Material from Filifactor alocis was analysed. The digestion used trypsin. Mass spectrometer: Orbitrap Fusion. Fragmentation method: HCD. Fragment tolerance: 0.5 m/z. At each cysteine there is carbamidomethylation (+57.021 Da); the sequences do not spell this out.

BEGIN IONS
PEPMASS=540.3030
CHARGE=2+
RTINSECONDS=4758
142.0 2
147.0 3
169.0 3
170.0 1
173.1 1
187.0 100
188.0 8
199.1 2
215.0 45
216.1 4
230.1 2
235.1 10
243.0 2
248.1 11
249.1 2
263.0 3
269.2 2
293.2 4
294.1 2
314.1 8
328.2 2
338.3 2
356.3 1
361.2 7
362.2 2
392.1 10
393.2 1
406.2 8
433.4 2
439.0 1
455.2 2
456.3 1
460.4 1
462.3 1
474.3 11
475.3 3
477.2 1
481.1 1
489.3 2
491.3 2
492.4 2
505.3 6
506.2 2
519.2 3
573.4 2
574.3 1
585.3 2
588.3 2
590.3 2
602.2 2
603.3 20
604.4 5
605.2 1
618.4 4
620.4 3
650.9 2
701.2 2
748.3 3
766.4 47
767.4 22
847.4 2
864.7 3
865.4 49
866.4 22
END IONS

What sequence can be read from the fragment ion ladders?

From precursor m/z 540.3030 and charge 2+, the neutral mass comes to 1078.591 Da.

y ladder (C-terminus first), start = water + proton (19.018):
y1 147.0: +128.0 = K/Q
y2 248.1: +101.1 = T
y3 361.2: +113.1 = L/I
y4 474.3: +113.1 = L/I
y5 603.3: +129.0 = E
y6 766.4: +163.1 = Y
y7 865.4: +99.0 = V
The whole peptide (MH+) lies 214.2 above the last y ion, matching a gap that may be D + V, or L/I + T (this step gives no order)

The b ions, taken from the N-terminus, build up from a proton (1.007):
b2 215.0: +214.0 = a gap that may be D + V, or L/I + T (this step gives no order)
b3 314.1: +99.1 = V

Result: [gap 214.0]VYELLT(K/Q), incomplete where a mass is shown. Mass does not tell L from I, so L stands for either.

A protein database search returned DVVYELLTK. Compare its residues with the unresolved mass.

214.0: DV, 214.095 by calculation
Calculated mass 1078.591 Da; observed 1078.591 Da.

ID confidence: secure, 99%
Ions assigned: 147.0 y1 +K, 248.1 y2 +T, 361.2 y3 +L, 474.3 y4 +L, 603.3 y5 +E, 766.4 y6 +Y, 865.4 y7 +V, 433.4 y7++, 215.0 b2 +DV, 314.1 b3 +V, 293.2 y5-H2O++, 748.3 y6-H2O, 187.0 a2, 362.2 y3 13C, 475.3 y4 13C, 604.4 y5 13C, 767.4 y6 13C, 866.4 y7 13C